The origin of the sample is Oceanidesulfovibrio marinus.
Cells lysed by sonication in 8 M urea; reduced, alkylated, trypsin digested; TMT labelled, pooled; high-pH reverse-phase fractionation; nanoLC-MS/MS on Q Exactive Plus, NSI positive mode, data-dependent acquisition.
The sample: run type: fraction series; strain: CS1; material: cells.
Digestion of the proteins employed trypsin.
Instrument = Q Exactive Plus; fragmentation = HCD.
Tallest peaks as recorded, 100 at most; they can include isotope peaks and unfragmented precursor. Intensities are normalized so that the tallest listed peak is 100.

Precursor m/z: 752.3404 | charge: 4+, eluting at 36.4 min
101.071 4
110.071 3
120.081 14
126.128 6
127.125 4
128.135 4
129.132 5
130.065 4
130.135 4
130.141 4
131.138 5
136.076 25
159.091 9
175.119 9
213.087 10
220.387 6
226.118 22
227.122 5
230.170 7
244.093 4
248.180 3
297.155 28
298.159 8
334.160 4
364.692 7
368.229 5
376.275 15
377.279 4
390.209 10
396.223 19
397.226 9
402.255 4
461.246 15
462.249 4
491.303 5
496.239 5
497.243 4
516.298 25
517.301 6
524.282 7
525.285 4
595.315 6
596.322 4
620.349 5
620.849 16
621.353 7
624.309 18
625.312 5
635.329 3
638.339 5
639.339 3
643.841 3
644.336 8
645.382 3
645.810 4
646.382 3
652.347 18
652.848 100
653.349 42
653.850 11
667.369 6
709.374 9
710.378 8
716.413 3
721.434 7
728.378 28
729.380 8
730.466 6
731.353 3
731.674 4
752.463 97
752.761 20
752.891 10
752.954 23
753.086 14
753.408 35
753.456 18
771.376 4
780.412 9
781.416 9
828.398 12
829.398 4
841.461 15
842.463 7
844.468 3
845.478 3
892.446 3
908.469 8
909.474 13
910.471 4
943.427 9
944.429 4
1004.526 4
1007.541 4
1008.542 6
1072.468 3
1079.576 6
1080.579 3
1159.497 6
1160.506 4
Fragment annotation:
- y1 +R, 175.119
- y3 +SQ, 390.209
- y4 +A, 461.246
- y5 +Y, 624.309
- y6 +F, 771.376
- y7 +G, 828.398
- y8 +D, 943.427
- y9 +E, 1072.468
- y10 +S, 1159.497
- b2 +(+229.16)-TA, 402.255
- b3 +N, 516.298
- b5 +PD, 728.378
- b6 +L, 841.461
- b7 +Y, 1004.526
- Imm-Q, 101.071
- Imm-F, 120.081
- Imm-Y, 136.076
- Imm-W, 159.091
- intact tag, 230.170
- reporter, 126.128
- reporter, 127.125
- reporter, 128.135
- reporter, 129.132
- reporter, 130.135
- reporter, 130.141
- reporter, 131.138
- y4 M+1, 462.249
- b3 M+1, 517.301
- y5 M+1, 625.312
- b5 M+1, 729.380
- y7 M+1, 829.398
- b6 M+1, 842.463
- y8 M+1, 944.429
- y10 M+1, 1160.506
Assignment: (+229.16)-TANPDLYDNGWDQQSEDGFYASQR
Chance of being right: 0.99
Elemental formula: C127[13C]4H185N34[15N]O47
Calculated monoisotopic mass: 3005.3267 Da
Matched intensity: 28%
Backbone bonds with an ion: 14 of 23
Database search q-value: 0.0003
From protein: Outer membrane homotrimeric porin (DQK91_00960, A0A6P1ZL49)
Residues: 39-62
Measured neutral mass: 3005.332 Da
Cleavage: one end was not made by the enzyme
Residues the ladder does not order: T1-A2, P4-D5, D8-Q14, S22-Q23